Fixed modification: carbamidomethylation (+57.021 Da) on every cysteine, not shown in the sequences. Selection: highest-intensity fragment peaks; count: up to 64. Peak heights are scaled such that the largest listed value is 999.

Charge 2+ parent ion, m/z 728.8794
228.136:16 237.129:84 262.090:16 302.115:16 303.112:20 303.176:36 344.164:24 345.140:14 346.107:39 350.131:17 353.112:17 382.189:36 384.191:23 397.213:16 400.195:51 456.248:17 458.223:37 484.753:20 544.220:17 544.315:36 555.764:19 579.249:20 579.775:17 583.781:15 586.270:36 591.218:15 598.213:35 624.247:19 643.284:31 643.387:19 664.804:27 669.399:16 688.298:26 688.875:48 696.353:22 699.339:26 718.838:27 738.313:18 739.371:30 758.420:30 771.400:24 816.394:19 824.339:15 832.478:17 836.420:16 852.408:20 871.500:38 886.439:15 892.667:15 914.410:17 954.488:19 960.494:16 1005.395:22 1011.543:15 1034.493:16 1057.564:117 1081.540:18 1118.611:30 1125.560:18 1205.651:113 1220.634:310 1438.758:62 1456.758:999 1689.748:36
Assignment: HVYGELDVQIQR - confident, 99%
Calculated monoisotopic mass: 1455.7470 Da
Error: -1.9 ppm
Intensity explained: 58%
Cleavages seen: 7 of 11
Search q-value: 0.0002
Protein match: Coagulation factor XIII A chain (F13A1, P00488)
Protein's organism: Homo sapiens
Fragment ions:
ion	m/z
y2	303.18
internal YGE	350.13
b3-H2O	382.19
b3	400.20
internal LDVQ	456.25
y4	544.32
b5	586.27
y5	643.39
b6	699.34
y6	758.42
y7	871.50
y9	1057.56
y10	1220.63
p	1456.76

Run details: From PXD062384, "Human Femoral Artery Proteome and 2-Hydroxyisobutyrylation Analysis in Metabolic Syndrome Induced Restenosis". The sample material stems from Homo sapiens. Digestion protease: trypsin. Instrument for these spectra: timsTOF Pro. The software merged each recognised isotope cluster into one peak at charge 1.